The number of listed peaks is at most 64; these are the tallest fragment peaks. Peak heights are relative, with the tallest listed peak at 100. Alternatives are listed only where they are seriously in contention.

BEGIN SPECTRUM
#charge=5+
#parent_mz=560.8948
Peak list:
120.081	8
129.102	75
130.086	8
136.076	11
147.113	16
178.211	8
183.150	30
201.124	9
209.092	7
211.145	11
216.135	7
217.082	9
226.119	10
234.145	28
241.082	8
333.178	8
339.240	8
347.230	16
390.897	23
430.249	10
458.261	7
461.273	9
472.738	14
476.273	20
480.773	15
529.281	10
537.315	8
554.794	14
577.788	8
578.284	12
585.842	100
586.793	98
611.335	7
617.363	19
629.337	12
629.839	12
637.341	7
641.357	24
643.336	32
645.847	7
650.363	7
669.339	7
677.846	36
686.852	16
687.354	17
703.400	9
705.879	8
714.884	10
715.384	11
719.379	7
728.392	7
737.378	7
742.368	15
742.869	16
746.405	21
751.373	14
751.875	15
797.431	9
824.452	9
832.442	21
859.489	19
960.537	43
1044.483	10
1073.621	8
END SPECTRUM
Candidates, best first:
1. KPLFSSHM[Oxidation]LDLSEEPIKENIEISK (0.99)
Chemical formula: C124H202N30O41S | Monoisotopic mass: 2799.4364 Da | Precursor mass error: +0.4 ppm | Intensity explained: 79% | Backbone bonds with an ion: 17 of 23
Labelled peaks: 147.11 = y1, 234.15 = y2, 347.23 = y3, 476.27 = y4, 703.40 = y6, 832.44 = y7, 960.54 = y8, 480.77 = y8++, 1073.62 = y9, 537.32 = y9++, 585.84 = y10++, 390.90 = y10+++, 650.36 = y11++, 714.88 = y12++, 339.24 = b3, 797.43 = b7, 472.74 = b8++, 529.28 = b9++, 586.79 = b10++, 643.34 = b11++, 686.85 = b12++, 751.37 = b13++, 129.10 = y1-H2O, 130.09 = y1-NH3, 216.14 = y2-H2O, 458.26 = y4-H2O, 641.36 = y11-H2O++, 705.88 = y12-H2O++, 577.79 = b10-H2O++, 578.28 = b10-NH3++, 677.85 = b12-H2O++, 742.37 = b13-H2O++, 183.15 = internal-PL-CO, 201.12 = internal-LS, 211.15 = internal-PL, 217.08 = internal-SE, 669.34 = internal-PLFSSH, 120.08 = Imm-F, 687.35 = b12++ M+1, 715.38 = y12++ M+1, 742.87 = b13-H2O++ M+1, 751.88 = b13++ M+1

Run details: The analysed material came from Borreliella burgdorferi. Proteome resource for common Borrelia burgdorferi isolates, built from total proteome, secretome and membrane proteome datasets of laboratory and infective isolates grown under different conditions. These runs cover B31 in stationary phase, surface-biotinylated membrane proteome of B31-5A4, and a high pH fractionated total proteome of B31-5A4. Sample conditions: run type: fraction series; strain: B31-5A4; extract: total proteome, high pH reversed-phase fractionation; fraction: fraction 4.